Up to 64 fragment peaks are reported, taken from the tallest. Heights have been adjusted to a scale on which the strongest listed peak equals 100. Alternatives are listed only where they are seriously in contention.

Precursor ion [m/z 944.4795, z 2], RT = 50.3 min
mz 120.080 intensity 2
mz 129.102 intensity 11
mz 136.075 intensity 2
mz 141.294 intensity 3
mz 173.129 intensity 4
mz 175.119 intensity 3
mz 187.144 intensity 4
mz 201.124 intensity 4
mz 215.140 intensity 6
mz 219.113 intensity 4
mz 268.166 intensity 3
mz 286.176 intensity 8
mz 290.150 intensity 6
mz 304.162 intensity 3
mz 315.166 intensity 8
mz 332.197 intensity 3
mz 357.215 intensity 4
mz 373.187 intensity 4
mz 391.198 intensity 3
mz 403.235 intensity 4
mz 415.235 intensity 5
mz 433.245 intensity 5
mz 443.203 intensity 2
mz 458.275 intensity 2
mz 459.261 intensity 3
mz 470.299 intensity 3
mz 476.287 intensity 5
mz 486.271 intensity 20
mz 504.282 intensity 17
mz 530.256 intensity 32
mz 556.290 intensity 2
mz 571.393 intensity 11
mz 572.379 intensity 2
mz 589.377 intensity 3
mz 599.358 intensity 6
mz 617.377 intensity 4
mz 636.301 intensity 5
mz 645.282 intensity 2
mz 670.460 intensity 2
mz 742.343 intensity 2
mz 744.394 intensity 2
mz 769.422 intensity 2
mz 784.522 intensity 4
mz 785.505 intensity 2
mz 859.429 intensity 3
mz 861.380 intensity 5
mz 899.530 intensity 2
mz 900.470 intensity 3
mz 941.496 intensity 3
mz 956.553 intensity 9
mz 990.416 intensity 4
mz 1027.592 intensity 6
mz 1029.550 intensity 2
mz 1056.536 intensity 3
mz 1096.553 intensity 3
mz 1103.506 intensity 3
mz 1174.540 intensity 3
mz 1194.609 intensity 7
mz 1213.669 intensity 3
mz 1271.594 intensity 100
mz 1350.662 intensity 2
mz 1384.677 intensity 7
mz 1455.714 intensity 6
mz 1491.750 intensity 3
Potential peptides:
* TLAFAIPALECIDPEER - secure
Modifications: none | Calculated mass: 1886.9448 Da | Error: -0.2 ppm | Backbone bonds with an ion: 13 of 16 | Taxon: Akkermansia muciniphila | Order not fixed by the main ion series: T1-L2, C11-I12, P14-E15
What each peak is:
120.080	immonium F
175.119	y1
187.144	a2
215.140	b2
219.113	int(AF)
268.166	b3-H2O
286.176	b3
290.150	int(AFA)
304.162	y2
332.197	int(LAF)
403.235	int(LAFA)
415.235	b4-H2O
433.245	b4
476.287	a5
486.271	b5-H2O
504.282	b5
530.256	y4
599.358	b6-H2O
636.301	y11^2
645.282	y5
861.380	y7
990.416	y8
1027.592	b10
1103.506	y9
1174.540	y10
1271.594	y11
1384.677	y12
1455.714	y13
Likely interfering peptide: TVNMPVSASVQDIYDSLIMSHELGVK (3+, m/z 945.15): b2 201.124, b3 315.166, y7 769.422, y11 1213.669, y13 1491.750

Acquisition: The sample originates from Akkermansia muciniphila ATCC BAA-835. Experimental condition: strain: MucT (ATCC BAA-835); material: cells; medium: basal medium; treatment: vehicle control; time: 12 h. The protein sample was treated with trypsin for digestion. Fragmentation: HCD; instrument: Orbitrap Exploris 480.